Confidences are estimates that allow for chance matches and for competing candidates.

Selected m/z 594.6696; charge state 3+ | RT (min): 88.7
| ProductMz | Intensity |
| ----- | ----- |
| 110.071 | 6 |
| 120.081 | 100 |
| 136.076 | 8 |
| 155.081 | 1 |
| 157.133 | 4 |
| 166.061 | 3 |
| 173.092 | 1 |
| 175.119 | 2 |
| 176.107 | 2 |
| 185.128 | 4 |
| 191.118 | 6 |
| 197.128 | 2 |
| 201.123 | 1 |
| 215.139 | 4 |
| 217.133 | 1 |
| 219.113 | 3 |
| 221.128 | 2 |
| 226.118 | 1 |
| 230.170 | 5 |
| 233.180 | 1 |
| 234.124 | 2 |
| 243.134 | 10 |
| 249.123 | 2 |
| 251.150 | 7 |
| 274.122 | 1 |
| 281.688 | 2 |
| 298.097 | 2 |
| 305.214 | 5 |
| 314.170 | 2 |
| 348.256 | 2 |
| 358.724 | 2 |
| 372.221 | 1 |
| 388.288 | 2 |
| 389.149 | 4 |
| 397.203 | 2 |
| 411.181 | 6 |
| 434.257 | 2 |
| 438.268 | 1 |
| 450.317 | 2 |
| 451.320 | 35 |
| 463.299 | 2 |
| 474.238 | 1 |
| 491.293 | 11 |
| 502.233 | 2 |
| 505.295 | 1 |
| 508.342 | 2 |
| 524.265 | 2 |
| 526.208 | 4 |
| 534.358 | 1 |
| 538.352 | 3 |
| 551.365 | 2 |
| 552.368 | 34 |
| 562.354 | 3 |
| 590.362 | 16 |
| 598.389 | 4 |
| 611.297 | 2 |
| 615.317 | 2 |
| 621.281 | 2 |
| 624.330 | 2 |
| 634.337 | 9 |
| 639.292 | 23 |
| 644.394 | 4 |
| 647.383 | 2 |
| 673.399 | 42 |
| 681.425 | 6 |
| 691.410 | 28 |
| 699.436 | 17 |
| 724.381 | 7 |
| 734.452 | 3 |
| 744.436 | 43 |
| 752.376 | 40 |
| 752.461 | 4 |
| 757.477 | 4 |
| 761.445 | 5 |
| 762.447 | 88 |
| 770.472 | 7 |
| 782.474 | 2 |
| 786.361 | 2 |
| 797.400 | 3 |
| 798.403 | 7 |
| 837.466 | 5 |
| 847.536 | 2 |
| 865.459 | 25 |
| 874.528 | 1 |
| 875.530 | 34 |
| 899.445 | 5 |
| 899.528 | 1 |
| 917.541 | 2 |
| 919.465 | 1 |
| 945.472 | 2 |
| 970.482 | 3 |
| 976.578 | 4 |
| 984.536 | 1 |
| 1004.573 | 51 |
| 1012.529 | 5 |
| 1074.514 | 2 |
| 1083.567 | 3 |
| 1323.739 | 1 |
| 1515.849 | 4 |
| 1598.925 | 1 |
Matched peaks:
110.071 → Imm-H
120.081 → Imm-F
251.150 → b2
305.214 → cleaved tag
389.149 → int. C[+57.0215]LD
411.181 → b3
451.320 → y1
502.233 → int. C[+57.0215]LDI
524.265 → b4
526.208 → int. HC[+57.0215]LD
534.358 → y2-H2O
552.368 → y2
611.297 → a5
621.281 → b5-H2O
639.292 → b5
681.425 → y3-H2O
699.436 → y3
724.381 → a6
752.376 → b6
752.461 → y4-H2O
770.472 → y4
837.466 → a7
865.459 → b7
899.528 → y5-H2O
917.541 → y5
984.536 → a8
1012.529 → b8
1083.567 → b9
Sequences that fit: {"IHC[+57.0215]LDILFAFTK[+304.2071]": "99%"}
Mods: carbamidomethylation on C3 and a TMTpro tag on K12; Calculated mass: 1780.9871 Da; Intensity explained: 42%; Bond coverage: 10 of 11; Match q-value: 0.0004; Order taken from the database: I1-H2

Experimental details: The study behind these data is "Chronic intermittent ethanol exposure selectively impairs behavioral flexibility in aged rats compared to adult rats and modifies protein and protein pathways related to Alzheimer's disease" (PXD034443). The sample was obtained from Rattus norvegicus. Sample conditions: material: hippocampus; time: young adult (8 weeks old at start); tmt mix: ethanol gavage and water gavage rats; fraction: 17. Proteins were cut into peptides with trypsin. Instrument for these spectra: Q Exactive HF.